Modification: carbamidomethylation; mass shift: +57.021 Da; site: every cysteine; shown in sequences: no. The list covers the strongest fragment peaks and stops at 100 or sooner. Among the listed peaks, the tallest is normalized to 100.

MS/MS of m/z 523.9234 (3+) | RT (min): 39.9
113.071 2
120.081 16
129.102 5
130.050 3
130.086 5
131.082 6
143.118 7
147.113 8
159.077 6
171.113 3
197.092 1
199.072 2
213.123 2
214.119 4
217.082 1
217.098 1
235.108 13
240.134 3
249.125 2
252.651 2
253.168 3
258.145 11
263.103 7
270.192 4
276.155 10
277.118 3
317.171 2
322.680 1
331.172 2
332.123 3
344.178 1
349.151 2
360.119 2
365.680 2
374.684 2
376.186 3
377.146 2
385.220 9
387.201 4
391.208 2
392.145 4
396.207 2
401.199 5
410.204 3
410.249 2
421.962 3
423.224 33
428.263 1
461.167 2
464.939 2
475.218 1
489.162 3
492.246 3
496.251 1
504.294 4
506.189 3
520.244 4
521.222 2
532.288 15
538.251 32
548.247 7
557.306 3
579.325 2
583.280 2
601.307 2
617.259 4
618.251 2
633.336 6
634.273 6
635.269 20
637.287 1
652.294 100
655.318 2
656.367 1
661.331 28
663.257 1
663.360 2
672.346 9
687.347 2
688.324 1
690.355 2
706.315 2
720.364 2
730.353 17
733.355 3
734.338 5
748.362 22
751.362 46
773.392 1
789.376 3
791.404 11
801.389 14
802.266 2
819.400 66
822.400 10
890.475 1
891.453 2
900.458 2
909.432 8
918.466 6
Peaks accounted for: 147.113 [y1]; 276.155 [y2]; 423.224 [y3]; 538.251 [y4]; 652.294 [y5]; 751.362 [y6]; 376.186 [y6(2+)]; 822.400 [y7]; 909.432 [y8]; 270.192 [b2]; 385.220 [b3]; 532.288 [b4]; 661.331 [b5]; 331.172 [b5(2+)]; 748.362 [b6]; 374.684 [b6(2+)]; 819.400 [b7]; 410.204 [b7(2+)]; 918.466 [b8]; 129.102 [y1-H2O]; 130.086 [y1-NH3]; 258.145 [y2-H2O]; 520.244 [y4-H2O]; 521.222 [y4-NH3]; 635.269 [y5-NH3]; 733.355 [y6-H2O]; 734.338 [y6-NH3]; 253.168 [b2-NH3]; 730.353 [b6-H2O]; 365.680 [b6-H2O(2+)]; 801.389 [b7-H2O]; 401.199 [b7-H2O(2+)]; 900.458 [b8-H2O]; 504.294 [a4]; 633.336 [a5]; 720.364 [a6]; 791.404 [a7]; 890.475 [a8]; 131.082 [SA-CO internal]; 143.118 [AV-CO internal]; 159.077 [SA internal]; 171.113 [AV internal]; 199.072 [ES-H2O internal]; 214.119 [VN internal]; 217.082 [ES internal]; 235.108 [DF-CO internal]; 249.125 [FE-CO internal]; 263.103 [DF internal]; 277.118 [FE internal]; 377.146 [NN(+0.98)F internal]; 392.145 [DFE internal]; 506.189 [NN(+0.98)FE internal]; 548.247 [RDFE internal]; 120.081 [imm(F)]
Putative peptide: LRDFESAVNN(+0.98)FEK 0.99
Modified residues: deamidation on N10; Molecular formula: C69H104N18O24; Calculated monoisotopic mass: 1568.7471 Da; Mass error: +0.8 ppm; Intensity explained: 85%; Bond coverage: 11 of 12; From protein: Outer dynein arm-docking complex subunit 4 (ODAD4, Q96NG3); Protein positions: 450-462

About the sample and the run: Sample from Homo sapiens. The protease used was trypsin. How were the ions fragmented? By HCD.